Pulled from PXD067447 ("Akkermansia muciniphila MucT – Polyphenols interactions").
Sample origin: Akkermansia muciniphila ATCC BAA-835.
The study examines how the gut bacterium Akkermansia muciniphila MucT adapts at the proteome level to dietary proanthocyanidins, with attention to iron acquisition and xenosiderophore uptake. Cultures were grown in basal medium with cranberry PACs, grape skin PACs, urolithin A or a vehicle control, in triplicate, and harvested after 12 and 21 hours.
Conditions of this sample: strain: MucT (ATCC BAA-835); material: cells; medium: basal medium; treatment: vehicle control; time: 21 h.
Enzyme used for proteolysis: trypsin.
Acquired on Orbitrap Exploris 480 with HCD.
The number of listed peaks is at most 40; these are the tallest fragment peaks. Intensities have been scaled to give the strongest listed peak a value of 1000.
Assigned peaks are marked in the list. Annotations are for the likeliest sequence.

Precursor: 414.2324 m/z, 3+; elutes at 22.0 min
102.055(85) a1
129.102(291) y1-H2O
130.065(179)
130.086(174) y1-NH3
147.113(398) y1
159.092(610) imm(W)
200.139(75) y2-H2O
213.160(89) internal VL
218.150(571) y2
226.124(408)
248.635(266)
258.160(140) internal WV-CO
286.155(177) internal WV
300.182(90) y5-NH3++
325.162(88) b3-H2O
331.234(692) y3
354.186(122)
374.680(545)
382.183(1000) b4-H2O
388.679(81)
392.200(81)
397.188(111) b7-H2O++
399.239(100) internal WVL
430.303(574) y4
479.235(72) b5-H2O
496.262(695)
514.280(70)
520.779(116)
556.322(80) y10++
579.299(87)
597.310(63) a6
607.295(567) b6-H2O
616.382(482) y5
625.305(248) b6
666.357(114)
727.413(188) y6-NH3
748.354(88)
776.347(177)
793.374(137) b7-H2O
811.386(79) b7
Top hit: EGRGPQWVLAK - 99%
Molecular formula: C56H89N17O15 | Explained intensity: 70% | Organism: Akkermansia muciniphila | Precursor neutral mass: 1239.675 Da | Order not shown by the fragments: G2-Q6